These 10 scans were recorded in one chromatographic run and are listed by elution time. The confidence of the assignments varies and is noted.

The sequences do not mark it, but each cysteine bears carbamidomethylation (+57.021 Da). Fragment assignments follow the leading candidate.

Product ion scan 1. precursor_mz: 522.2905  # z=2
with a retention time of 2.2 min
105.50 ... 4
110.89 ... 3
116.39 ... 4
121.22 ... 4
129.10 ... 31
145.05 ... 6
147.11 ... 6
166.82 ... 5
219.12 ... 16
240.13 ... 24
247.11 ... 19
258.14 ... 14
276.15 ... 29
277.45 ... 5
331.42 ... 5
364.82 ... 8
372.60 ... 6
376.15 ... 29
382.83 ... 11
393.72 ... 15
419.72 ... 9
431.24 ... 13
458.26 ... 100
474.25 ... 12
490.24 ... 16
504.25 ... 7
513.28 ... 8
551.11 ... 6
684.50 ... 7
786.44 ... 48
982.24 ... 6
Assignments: 147.11 is y1 +K; 276.15 is y2 +E; 474.25 is y4 +PT; 786.44 is y7 +PSK; 393.72 is y7^2; 258.14 is b2 +EK; 129.10 is y1-18; 240.13 is b2-18; 513.28 is parent-18^2
Peptide matches:
1) EKPSKPTEK (leaning)
Precursor neutral mass: 1042.566 Da

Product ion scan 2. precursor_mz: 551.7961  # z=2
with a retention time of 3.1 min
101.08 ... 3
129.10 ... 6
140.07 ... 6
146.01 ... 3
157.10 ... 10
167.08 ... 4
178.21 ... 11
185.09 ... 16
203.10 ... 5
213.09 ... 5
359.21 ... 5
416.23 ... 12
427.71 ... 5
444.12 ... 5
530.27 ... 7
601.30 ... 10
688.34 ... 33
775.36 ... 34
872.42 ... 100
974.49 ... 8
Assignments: none made
Peptide matches: none found
Precursor neutral mass: 1101.578 Da

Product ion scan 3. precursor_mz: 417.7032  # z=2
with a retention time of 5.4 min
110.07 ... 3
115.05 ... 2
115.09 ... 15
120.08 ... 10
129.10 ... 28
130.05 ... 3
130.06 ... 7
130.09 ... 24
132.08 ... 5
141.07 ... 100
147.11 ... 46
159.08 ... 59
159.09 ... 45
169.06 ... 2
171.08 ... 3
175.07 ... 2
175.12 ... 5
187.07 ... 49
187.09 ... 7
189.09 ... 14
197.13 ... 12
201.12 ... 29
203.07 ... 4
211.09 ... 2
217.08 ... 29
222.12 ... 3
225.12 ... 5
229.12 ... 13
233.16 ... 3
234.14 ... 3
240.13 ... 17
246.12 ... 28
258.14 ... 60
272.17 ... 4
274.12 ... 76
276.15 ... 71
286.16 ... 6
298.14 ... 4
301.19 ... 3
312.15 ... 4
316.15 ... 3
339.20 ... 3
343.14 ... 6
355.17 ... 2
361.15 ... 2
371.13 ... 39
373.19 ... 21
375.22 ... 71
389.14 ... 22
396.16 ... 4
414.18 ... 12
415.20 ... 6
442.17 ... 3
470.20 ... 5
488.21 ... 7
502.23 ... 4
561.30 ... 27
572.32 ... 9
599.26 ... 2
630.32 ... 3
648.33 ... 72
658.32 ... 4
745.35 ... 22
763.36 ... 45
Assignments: 147.11 is y1 +K; 276.15 is y2 +E; 375.22 is y3 +V; 561.30 is y4 +W; 648.33 is y5 +S; 763.36 is y6 +D; 187.07 is b2 +AD; 129.10 is y1-18; 130.09 is y1-17; 258.14 is y2-18; 630.32 is y5-18; 745.35 is y6-18; 169.06 is b2-18; 442.17 is b4-18; 159.08 is a2; 175.07 is int. DS-28; 201.12 is int. VE-28; 203.07 is int. DS; 229.12 is int. VE; 246.12 is int. SW-28; 274.12 is int. SW; 286.16 is int. WV; 355.17 is int. SWV-18; 371.13 is int. DSW-18; 373.19 is int. SWV; 389.14 is int. DSW; 415.20 is int. WVE; 488.21 is int. DSWV; 502.23 is int. SWVE; 159.09 is Imm-W
Peptide matches:
1) ADSWVEK (fairly confident)
Modified residues: none | Elemental formula: C37H55N9O13 | Precursor error: -0.1 ppm | Explained intensity: 74% | Bonds covered: 6 of 6 | Precursor neutral mass: 833.392 Da

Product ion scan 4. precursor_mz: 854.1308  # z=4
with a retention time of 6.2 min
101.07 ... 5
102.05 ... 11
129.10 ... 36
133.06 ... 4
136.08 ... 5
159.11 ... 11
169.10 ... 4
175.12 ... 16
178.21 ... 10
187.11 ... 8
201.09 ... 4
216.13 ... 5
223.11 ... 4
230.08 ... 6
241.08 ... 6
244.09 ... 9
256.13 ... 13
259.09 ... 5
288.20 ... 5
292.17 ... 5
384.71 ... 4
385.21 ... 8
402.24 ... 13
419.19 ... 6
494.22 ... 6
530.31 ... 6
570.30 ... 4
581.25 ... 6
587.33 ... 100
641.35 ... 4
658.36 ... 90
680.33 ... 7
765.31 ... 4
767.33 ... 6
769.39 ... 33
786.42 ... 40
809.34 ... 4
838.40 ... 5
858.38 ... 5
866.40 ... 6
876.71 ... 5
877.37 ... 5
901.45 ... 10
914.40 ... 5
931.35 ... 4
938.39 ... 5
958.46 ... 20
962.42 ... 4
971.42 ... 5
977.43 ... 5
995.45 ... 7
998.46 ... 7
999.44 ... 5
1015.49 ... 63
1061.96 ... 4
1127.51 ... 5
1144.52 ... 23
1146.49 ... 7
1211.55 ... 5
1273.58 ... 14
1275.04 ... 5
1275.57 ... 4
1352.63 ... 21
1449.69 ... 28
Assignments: none made
Peptide matches: not identified
Precursor neutral mass: 3412.494 Da

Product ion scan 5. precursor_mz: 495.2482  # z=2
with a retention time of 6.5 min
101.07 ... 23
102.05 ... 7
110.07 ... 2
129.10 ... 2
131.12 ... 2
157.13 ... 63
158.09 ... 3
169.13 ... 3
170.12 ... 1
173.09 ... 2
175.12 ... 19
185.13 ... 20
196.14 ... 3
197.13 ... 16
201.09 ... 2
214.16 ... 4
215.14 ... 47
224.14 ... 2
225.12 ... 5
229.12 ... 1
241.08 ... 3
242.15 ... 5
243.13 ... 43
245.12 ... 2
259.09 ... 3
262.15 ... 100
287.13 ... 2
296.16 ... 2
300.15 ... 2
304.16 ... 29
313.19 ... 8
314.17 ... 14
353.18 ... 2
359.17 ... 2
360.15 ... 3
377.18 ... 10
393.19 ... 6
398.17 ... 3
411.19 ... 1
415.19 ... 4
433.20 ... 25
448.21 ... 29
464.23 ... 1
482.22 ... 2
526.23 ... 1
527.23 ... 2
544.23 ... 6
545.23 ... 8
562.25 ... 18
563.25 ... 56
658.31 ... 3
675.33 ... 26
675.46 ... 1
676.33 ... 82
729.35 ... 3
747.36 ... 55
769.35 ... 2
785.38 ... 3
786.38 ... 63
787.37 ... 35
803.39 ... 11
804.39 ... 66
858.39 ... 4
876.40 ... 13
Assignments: 175.12 is y1 +R; 304.16 is y2 +E; 433.20 is y3 +E; 562.25 is y4 +E; 747.36 is y6 +KG; 876.40 is y7 +E; 243.13 is b2 +LE; 158.09 is y1-17; 287.13 is y2-17; 415.19 is y3-18; 544.23 is y4-18; 729.35 is y6-18; 858.39 is y7-18; 225.12 is b2-18; 215.14 is a2; 102.05 is Imm-E
Peptide matches:
1) LEKGEEER (fairly confident)
Modified residues: none | Elemental formula: C40H68N12O17 | Precursor error: -0.7 ppm | Explained intensity: 29% | Bonds covered: 6 of 7 | Precursor neutral mass: 988.482 Da

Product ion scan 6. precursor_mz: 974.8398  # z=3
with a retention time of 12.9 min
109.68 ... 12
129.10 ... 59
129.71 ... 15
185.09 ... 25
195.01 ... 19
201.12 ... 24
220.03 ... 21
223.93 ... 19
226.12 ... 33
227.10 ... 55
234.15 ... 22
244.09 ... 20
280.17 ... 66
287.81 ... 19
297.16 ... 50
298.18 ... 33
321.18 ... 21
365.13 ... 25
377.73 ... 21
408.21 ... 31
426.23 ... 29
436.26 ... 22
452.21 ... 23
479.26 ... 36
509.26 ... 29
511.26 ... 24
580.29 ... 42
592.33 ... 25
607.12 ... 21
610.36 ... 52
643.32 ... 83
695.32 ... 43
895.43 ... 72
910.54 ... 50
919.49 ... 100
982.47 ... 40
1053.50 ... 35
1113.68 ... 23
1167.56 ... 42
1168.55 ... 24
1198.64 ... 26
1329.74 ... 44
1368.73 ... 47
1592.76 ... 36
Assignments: none made
Peptide matches: unassigned
Precursor neutral mass: 2921.498 Da

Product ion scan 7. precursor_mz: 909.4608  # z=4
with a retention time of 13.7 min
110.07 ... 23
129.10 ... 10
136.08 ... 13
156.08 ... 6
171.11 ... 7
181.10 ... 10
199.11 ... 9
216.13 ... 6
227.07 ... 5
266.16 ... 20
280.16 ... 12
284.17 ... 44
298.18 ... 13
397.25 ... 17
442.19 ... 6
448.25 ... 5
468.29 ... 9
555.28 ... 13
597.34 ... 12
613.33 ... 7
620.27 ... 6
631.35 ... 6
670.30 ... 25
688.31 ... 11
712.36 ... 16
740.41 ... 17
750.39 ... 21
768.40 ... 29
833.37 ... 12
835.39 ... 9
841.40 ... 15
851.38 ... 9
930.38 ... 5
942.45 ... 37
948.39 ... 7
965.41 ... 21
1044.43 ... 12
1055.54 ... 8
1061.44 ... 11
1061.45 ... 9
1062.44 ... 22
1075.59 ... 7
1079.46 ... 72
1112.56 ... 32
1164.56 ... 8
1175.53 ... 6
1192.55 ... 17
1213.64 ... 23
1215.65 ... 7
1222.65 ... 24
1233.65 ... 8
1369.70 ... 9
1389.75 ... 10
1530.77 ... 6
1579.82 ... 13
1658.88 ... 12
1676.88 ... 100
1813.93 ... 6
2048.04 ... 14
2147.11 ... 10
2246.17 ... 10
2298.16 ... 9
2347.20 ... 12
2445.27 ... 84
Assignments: none made
Peptide matches: unknown
Precursor neutral mass: 3633.814 Da

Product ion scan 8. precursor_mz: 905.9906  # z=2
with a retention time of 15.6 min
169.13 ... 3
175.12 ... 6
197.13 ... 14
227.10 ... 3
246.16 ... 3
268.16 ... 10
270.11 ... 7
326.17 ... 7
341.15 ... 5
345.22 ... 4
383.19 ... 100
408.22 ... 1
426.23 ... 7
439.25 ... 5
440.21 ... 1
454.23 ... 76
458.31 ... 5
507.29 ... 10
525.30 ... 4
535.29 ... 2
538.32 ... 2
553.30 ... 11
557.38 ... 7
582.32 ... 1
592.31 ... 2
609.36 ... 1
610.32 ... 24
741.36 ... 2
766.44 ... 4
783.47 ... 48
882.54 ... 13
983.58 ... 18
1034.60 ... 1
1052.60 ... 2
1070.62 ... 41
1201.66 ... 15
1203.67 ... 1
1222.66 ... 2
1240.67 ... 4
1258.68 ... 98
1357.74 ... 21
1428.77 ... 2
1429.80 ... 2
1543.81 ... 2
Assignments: none made
Peptide matches: no reliable match
Precursor neutral mass: 1809.967 Da

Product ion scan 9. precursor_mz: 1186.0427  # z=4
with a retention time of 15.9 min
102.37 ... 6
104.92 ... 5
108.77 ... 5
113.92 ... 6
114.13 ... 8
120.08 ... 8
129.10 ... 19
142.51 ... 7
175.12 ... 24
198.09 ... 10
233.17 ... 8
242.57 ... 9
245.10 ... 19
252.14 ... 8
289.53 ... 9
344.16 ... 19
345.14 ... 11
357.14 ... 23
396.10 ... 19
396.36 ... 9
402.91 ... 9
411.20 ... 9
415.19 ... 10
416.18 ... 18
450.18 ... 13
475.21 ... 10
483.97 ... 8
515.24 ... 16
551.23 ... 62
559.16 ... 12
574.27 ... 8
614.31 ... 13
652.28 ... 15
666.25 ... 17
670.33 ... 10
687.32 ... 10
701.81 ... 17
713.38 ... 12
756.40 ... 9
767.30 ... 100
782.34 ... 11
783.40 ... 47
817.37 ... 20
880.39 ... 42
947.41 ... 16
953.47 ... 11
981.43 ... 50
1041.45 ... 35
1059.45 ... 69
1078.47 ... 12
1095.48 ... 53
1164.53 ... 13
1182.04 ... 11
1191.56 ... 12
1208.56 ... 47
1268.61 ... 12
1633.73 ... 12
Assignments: none made
Peptide matches: unknown
Precursor neutral mass: 4740.142 Da

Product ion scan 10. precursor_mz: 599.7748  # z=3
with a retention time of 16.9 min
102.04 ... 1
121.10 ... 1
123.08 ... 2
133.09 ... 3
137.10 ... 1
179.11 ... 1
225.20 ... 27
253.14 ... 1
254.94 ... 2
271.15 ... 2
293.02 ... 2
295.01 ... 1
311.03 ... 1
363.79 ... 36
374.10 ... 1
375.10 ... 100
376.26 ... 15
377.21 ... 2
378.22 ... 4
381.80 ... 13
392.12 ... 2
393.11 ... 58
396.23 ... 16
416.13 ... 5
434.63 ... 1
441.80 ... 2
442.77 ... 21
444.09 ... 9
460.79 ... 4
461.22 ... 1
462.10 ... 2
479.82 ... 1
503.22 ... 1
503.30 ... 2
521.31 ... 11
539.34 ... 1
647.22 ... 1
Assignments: none made
Peptide matches: no confident match
Precursor neutral mass: 1796.303 Da

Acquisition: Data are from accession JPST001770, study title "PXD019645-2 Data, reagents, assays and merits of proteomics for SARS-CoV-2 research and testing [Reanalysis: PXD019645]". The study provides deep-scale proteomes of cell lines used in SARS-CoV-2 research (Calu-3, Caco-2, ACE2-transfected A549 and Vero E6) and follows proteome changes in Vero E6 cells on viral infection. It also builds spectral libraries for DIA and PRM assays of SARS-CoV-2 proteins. Cell line proteomes, deep-scale with peptide fractionation; LC-MS/MS on an Orbitrap Fusion Lumos; reanalysed with MaxQuant. The peptides come from proteins digested with trypsin. Acquired on Orbitrap Fusion Lumos.